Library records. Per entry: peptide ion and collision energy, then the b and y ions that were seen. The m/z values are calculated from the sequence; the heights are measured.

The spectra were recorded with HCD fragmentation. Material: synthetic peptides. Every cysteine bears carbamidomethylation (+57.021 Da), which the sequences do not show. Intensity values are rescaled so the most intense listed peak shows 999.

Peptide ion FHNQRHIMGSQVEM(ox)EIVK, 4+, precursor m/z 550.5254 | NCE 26
	147.113 = 248 y1
	246.181 = 117 y2
	285.135 = 46 b2
	359.265 = 51 y3
	382.697 = 42 y6²⁺
	403.530 = 56 b10³⁺
	446.216 = 58 b11³⁺
	488.308 = 109 y4
	532.764 = 152 b8²⁺
	561.275 = 47 b9²⁺
	604.791 = 319 b10²⁺
	635.343 = 330 y5
	668.820 = 999 b11²⁺
	718.354 = 213 b12²⁺
	764.386 = 549 y6
	782.875 = 48 b13²⁺
	856.393 = 37 b14²⁺
	920.914 = 45 b15²⁺

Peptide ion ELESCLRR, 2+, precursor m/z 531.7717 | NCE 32
	175.119 = 597 y1
	243.134 = 259 b2
	302.671 = 38 y4²⁺
	331.220 = 30 y2
	346.187 = 909 y5²⁺
	372.177 = 51 b3
	410.708 = 187 y6²⁺
	444.304 = 37 y3
	467.250 = 999 y7²⁺
	604.335 = 41 y4
	619.239 = 10 b5
	691.367 = 82 y5
	820.409 = 102 y6
	888.424 = 280 b7

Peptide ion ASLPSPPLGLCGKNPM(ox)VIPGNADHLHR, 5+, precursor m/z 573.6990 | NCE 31
	159.076 = 76 b2
	175.119 = 112 y1
	272.160 = 30 b3
	281.664 = 95 y4²⁺
	312.178 = 89 y2
	339.178 = 15 y5²⁺
	339.506 = 37 y9³⁺
	369.213 = 13 b4
	374.696 = 21 y6²⁺
	425.262 = 68 y3
	431.718 = 25 y7²⁺
	456.245 = 47 b5
	459.235 = 37 y12³⁺
	460.228 = 59 y8²⁺
	491.586 = 284 y13³⁺
	508.755 = 999 y9²⁺
	529.600 = 21 y14³⁺
	553.298 = 77 b6
	562.321 = 163 y4
	565.297 = 123 y10²⁺
	572.298 = 28 y15³⁺
	591.306 = 200 y16³⁺
	614.831 = 28 y11²⁺
	644.649 = 167 y17³⁺
	650.351 = 41 b7
	677.348 = 59 y5
	682.344 = 26 y18³⁺
	688.349 = 15 y12²⁺
	696.869 = 11 b14²⁺
	701.351 = 51 y19³⁺
	736.875 = 119 y13²⁺
	739.046 = 17 y20³⁺
	748.385 = 30 y6
	771.397 = 49 y21³⁺
	793.896 = 33 y14²⁺
	803.747 = 52 y22³⁺
	820.456 = 79 b9
	862.428 = 24 y7
	919.449 = 63 y8
	933.540 = 12 b10
	966.470 = 17 y17²⁺
	1016.502 = 509 y9
	1129.586 = 27 y10

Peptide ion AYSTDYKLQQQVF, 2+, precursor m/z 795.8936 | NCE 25
	166.086 = 143 y1
	235.108 = 481 b2
	265.155 = 373 y2
	322.140 = 208 b3
	393.213 = 114 y3
	423.187 = 22 b4
	521.272 = 94 y4
	535.761 = 18 b9²⁺
	538.214 = 166 b5
	599.791 = 225 b10²⁺
	635.327 = 13 y10²⁺
	649.330 = 70 y5
	663.820 = 999 b11²⁺
	678.843 = 28 y11²⁺
	701.278 = 147 b6
	713.354 = 444 b12²⁺
	760.375 = 13 y12²⁺
	762.414 = 31 y6
	829.373 = 75 b7
	890.509 = 130 y7
	942.457 = 157 b8
	1053.573 = 151 y8
	1070.515 = 359 b9
	1168.600 = 112 y9
	1198.574 = 284 b10
	1269.647 = 104 y10
	1326.632 = 263 b11
	1356.679 = 195 y11
	1425.701 = 21 b12

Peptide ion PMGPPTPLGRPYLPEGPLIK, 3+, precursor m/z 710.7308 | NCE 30
	147.113 = 178 y1
	187.144 = 12 y3²⁺
	229.101 = 362 b2
	260.197 = 120 y2
	286.122 = 256 b3
	377.229 = 25 y7²⁺
	383.175 = 50 b4
	470.334 = 55 y4
	527.355 = 131 y5
	581.275 = 32 b6
	670.390 = 28 y12²⁺
	689.371 = 124 b13²⁺
	753.451 = 132 y7
	775.459 = 292 y14²⁺
	802.419 = 22 b15²⁺
	825.983 = 58 y15²⁺
	830.929 = 106 b16²⁺
	874.509 = 399 y16²⁺
	923.035 = 314 y17²⁺
	935.998 = 84 b18²⁺
	951.546 = 999 y18²⁺
	1017.066 = 306 y19²⁺
	1126.651 = 32 y10
	1377.735 = 17 b13
	1549.910 = 16 y14

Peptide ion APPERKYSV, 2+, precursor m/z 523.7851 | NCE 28
	118.086 = 5 y1
	169.097 = 243 b2
	205.118 = 34 y2
	266.150 = 8 b3
	368.182 = 13 y3
	395.193 = 9 b4
	421.730 = 73 b7²⁺
	439.740 = 136 y7²⁺
	465.246 = 46 b8²⁺
	488.267 = 813 y8²⁺
	496.277 = 6 y4
	551.294 = 8 b5
	652.378 = 27 y5
	679.389 = 37 b6
	781.420 = 25 y6
	842.452 = 36 b7
	878.473 = 999 y7
	929.484 = 4 b8
	975.526 = 27 y8

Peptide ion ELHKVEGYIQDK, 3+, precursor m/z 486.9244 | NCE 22
	147.113 = 157 y1
	243.134 = 181 b2
	252.145 = 37 y4²⁺
	262.140 = 90 y2
	304.182 = 25 b5²⁺
	333.676 = 43 y5²⁺
	362.187 = 106 y6²⁺
	368.703 = 102 b6²⁺
	380.193 = 69 b3
	390.198 = 108 y3
	397.214 = 18 b7²⁺
	426.709 = 16 y7²⁺
	476.243 = 33 y8²⁺
	478.745 = 70 b8²⁺
	503.282 = 211 y4
	508.288 = 25 b4
	535.287 = 36 b9²⁺
	540.290 = 333 y9²⁺
	599.317 = 21 b10²⁺
	607.356 = 26 b5
	608.820 = 999 y10²⁺
	656.830 = 119 b11²⁺
	665.362 = 41 y11²⁺
	666.346 = 63 y5
	723.367 = 167 y6
	736.399 = 17 b6
	852.410 = 34 y7
	951.478 = 25 y8
	956.484 = 12 b8
	1069.568 = 8 b9

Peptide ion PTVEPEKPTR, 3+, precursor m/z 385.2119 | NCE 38
	175.119 = 367 y1
	187.113 = 58 y3²⁺
	199.108 = 392 b2
	276.167 = 105 y2
	298.176 = 48 b3
	364.208 = 246 y6²⁺
	373.219 = 999 y3
	427.219 = 172 b4
	501.314 = 409 y4
	630.357 = 167 y5
	727.410 = 551 y6
	856.452 = 166 y7

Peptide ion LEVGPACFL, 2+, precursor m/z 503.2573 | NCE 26
	132.102 = 475 y1
	243.134 = 473 b2
	279.170 = 903 y2
	342.202 = 182 b3
	399.224 = 188 b4
	439.201 = 345 y3
	567.314 = 195 b6
	607.291 = 152 y5
	664.312 = 261 y6
	727.344 = 999 b7
	763.381 = 256 y7
	874.413 = 410 b8